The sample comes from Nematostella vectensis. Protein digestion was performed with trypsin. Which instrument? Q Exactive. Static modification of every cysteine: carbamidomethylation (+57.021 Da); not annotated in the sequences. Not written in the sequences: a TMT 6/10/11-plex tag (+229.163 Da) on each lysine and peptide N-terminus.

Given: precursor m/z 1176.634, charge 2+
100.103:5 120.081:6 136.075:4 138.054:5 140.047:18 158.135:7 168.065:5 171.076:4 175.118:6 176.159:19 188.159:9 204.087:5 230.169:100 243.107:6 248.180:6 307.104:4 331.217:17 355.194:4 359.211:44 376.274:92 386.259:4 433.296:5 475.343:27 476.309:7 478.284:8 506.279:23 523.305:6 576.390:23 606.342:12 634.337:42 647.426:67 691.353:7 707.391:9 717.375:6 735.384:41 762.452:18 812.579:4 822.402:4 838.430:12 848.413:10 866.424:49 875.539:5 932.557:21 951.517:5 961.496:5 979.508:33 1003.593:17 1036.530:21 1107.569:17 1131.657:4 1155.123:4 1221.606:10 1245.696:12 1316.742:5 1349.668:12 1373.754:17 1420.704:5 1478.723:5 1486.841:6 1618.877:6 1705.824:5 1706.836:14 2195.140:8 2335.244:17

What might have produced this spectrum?
EFQTMLGANQAGLDATVK
Match confidence: almost certain, 99%

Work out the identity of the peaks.
m/z 120.081: immonium F
m/z 230.169: tag ion
m/z 243.107: NQ internal
m/z 331.217: a1
m/z 359.211: b1
m/z 376.274: y1
m/z 475.343: y2
m/z 478.284: a2
m/z 506.279: b2
m/z 576.390: y3
m/z 606.342: a3
m/z 634.337: b3
m/z 647.426: y4
m/z 707.391: a4
m/z 717.375: b4-H2O
m/z 735.384: b4
m/z 762.452: y5
m/z 838.430: a5
m/z 848.413: b5-H2O
m/z 866.424: b5
m/z 875.539: y6
m/z 932.557: y7
m/z 951.517: a6
m/z 961.496: b6-H2O
m/z 979.508: b6
m/z 1003.593: y8
m/z 1036.530: b7
m/z 1107.569: b8
m/z 1131.657: y9
m/z 1221.606: b9
m/z 1245.696: y10
m/z 1316.742: y11
m/z 1349.668: b10
m/z 1373.754: y12
m/z 1420.704: b11
m/z 1486.841: y13
m/z 1705.824: b14

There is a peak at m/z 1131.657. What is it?
Peak at m/z 1131.657, assigned y9: the last 9 residues (QAGLDATVK), charge 1+.

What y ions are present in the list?
y1, y2, y3, y4, y5, y6, y7, y8, y9, y10, y11, y12 and y13.

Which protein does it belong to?
Microtubule-actin cross-linking factor 1 (NEMVEDRAFT_v1g189121, A7SF35), residues 762 to 779 (not unique: other genes encoding it, 1).